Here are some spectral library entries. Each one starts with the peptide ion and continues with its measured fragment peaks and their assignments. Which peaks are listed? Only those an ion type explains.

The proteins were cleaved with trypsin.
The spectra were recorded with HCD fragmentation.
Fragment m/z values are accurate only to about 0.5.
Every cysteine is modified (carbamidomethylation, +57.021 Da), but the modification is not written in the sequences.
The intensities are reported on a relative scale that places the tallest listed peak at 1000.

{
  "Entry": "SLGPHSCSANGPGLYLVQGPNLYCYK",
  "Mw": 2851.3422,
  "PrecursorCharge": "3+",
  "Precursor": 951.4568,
  "data": [[147.17, 155, "y1"], [310.16, 195, "y2"], [470.27, 688, "y3"], [471.21, 213, "y3 iso1"], [492.27, 122, "b5"], [583.27, 122, "b12++"], [602.76, 302, "b13-H2O++"], [611.78, 284, "b13++"], [633.31, 291, "y4"], [634.26, 119, "y4 iso1"], [740.87, 135, "b15-H2O++"], [746.40, 181, "y5"], [826.50, 153, "b8"], [957.58, 554, "y7"], [958.59, 228, "y7 iso1"], [1011.46, 269, "b10"], [1012.51, 214, "b10 iso1"], [1014.60, 1000, "y8"], [1015.60, 558, "y8 iso1"], [1050.49, 122, "b11-H2O"], [1051.54, 126, "b11-NH3"], [1068.57, 449, "b11"], [1069.39, 201, "b11 iso1"], [1124.68, 152, "y9-H2O"], [1142.57, 177, "y9"], [1143.65, 154, "y9 iso1"], [1222.62, 320, "b13"], [1241.64, 283, "y10"], [1242.73, 174, "y10 iso1"], [1335.72, 173, "b14"], [1354.72, 176, "y11"]]
}
ID confidence: 0.99

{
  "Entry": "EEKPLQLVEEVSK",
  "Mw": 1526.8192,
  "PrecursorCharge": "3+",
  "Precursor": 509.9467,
  "data": [[129.14, 855, "y1-H2O"], [147.14, 619, "y1"], [234.16, 1000, "y2"], [241.08, 280, "b2-H2O"], [259.14, 257, "b2"], [333.20, 575, "y3"], [369.18, 219, "b3-H2O"], [444.25, 330, "y4-H2O"], [462.28, 461, "y4"], [466.26, 523, "y8++ or b4-H2O"], [573.29, 233, "y5-H2O"], [579.35, 855, "b5-H2O"], [580.41, 294, "b5-H2O iso1"], [591.32, 765, "y5"], [592.39, 303, "y5 iso1"], [690.38, 740, "y6"], [707.40, 269, "b6-H2O"], [803.51, 570, "y7"], [804.49, 243, "y7 iso1"]]
}
ID confidence: 0.99

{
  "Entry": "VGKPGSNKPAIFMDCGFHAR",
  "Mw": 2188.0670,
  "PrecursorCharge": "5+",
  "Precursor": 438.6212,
  "data": [[157.09, 177, "b2 or y1-H2O"], [175.07, 431, "y1"], [192.08, 198, "y3++ or b4++"], [246.14, 682, "y2"], [383.30, 551, "y3"], [497.37, 216, "y8++"], [530.27, 322, "y4"], [587.37, 1000, "y5"], [588.37, 352, "y5 iso1"], [747.42, 815, "y6"], [748.36, 408, "y6 iso1"], [862.47, 573, "y7"], [863.46, 349, "y7 iso1"], [993.51, 500, "y8"], [994.51, 290, "y8 iso1"], [1140.58, 295, "y9"]]
}
ID confidence: 0.99

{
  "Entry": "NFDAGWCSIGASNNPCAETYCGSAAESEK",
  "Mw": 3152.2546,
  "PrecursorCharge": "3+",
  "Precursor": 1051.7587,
  "data": [[147.16, 137, "y1"], [159.12, 213, "immonium W"], [234.13, 352, "a2"], [245.11, 148, "b2-NH3"], [262.14, 288, "b2"], [276.17, 110, "y2"], [363.25, 467, "y3"], [364.20, 132, "y3 iso1"], [377.15, 234, "b3"], [430.21, 146, "b4-H2O"], [448.14, 117, "b4"], [474.22, 115, "y4-H2O"], [492.28, 268, "y4"], [505.18, 114, "b5"], [563.35, 388, "y5"], [634.34, 168, "y6"], [674.31, 109, "b6-NH3"], [691.38, 271, "b6"], [721.44, 208, "y7"], [778.42, 509, "y8"], [779.38, 244, "y8 iso1"], [830.40, 243, "y15++"], [920.44, 129, "b8-H2O or y9-H2O"], [921.45, 138, "b8-NH3 or y9-NH3"], [938.50, 1000, "y9"], [939.52, 423, "y9 iso1"], [1033.53, 134, "b9-H2O"], [1101.63, 487, "y10"], [1102.52, 282, "y10 iso1"], [1202.59, 562, "y11"], [1203.62, 354, "y11 iso1"], [1331.72, 247, "y12 or b25++"], [1402.73, 240, "y13"], [1403.77, 173, "y13 iso1"], [1562.73, 112, "y14"], [1563.79, 113, "y14 iso1"], [1659.83, 226, "y15"], [1660.83, 209, "y15 iso1"]]
}
ID confidence: 0.99